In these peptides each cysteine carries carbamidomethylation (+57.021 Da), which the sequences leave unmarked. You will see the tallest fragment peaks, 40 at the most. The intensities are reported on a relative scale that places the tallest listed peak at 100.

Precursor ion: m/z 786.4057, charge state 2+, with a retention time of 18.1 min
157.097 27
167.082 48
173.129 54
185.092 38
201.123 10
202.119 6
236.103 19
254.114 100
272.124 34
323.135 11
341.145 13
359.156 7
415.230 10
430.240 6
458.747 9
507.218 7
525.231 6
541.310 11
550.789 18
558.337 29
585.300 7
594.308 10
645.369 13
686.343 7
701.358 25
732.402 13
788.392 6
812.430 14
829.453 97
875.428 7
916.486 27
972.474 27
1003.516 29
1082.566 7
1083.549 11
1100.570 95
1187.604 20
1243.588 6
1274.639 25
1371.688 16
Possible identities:
#1 SLPSSPSSPSSPASRK (99%)
PTMs: none
Formula: C65H110N20O25
Error: +1.1 ppm
Backbone bonds with an ion: 10 of 15
Marked peaks: 254.114 = internal-PSS-H2O, 829.453 = y8, 1100.570 = y11, 173.129 = a2, 167.082 = internal-PS-H2O, 185.092 = internal-PS, 272.124 = internal-PSS, 558.337 = y5, 1003.516 = y10, 916.486 = y9, 157.097 = internal-PS-CO, 1274.639 = y13, 1187.604 = y12, 550.789 = y11^2, 1371.688 = y14, 812.430 = y8-NH3, 645.369 = y6, 732.402 = y7, 541.310 = y5-NH3, 1083.549 = y11-NH3, 201.123 = b2, 594.308 = y12^2, 415.230 = y8^2, 458.747 = y9^2, 686.343 = y14^2, 1082.566 = y11-H2O, 359.156 = internal-SSPS, 585.300 = y12-H2O^2

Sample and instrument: Sample conditions: run type: standard. Fragmentation by HCD. These are synthetic peptides, not a digest.